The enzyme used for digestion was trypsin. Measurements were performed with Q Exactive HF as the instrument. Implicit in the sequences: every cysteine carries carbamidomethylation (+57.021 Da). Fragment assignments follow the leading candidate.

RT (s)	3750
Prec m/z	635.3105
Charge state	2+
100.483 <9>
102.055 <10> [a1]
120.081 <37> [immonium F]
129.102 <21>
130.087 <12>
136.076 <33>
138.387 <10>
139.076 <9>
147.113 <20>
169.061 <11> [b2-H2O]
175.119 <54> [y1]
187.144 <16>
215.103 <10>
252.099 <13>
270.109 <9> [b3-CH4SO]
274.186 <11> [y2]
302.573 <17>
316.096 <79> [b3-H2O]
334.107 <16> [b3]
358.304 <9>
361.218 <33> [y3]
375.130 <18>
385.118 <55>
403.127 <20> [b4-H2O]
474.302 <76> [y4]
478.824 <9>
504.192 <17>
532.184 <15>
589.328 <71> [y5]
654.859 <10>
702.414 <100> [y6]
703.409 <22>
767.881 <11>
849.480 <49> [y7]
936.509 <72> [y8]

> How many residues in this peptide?
Length: 11 residues.

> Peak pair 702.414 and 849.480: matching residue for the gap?
The match is phenylalanine (F): gap 147.066, residue mass 147.068.

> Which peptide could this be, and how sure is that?
1) EGM[+15.9949]SFLDLSVR - 0.99

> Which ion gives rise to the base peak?
Assignment for m/z 702.414: y6, i.e. the last 6 residues (LDLSVR), charge 1+.